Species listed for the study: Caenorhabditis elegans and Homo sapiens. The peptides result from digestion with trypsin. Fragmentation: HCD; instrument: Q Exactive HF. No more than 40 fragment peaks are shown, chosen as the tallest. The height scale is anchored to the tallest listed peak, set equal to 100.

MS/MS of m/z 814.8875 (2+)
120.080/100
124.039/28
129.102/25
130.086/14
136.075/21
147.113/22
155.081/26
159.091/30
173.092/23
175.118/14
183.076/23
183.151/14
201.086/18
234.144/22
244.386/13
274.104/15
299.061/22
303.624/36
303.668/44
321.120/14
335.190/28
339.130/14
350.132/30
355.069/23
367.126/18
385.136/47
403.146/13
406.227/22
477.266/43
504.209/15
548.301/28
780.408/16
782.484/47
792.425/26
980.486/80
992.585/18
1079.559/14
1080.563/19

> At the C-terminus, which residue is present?
Lysine, symbol K.

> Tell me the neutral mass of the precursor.
1627.760 Da = 2 × (m/z − 1.00728).

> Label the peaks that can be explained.
y1 +K at 147.11, y2 +S at 234.14, y3 +T at 335.19, y4 +A at 406.23, y5 +A at 477.27, y6 +A at 548.30, y8 +ML at 792.43, y10 +GM at 980.49, y11 +V at 1079.56, b2 +EA at 201.09, b4 +SD at 403.15, y1-H2O at 129.10, y1-NH3 at 130.09, b2-H2O at 183.08, b4-H2O at 385.14, a2 at 173.09, ASD internal at 274.10, SDF internal at 350.13, imm F at 120.08

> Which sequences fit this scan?
EASDFVGMMLAAATSK
Confidence: near certain, 99%

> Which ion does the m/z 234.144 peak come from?
The ion y2 accounts for m/z 234.144: the last 2 residues (SK), charge 1+.

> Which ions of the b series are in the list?
b2 and b4.

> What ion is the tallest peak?
The annotation at m/z 120.080 is imm F, which stands for the immonium ion of phenylalanine.

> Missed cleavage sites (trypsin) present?
It has none.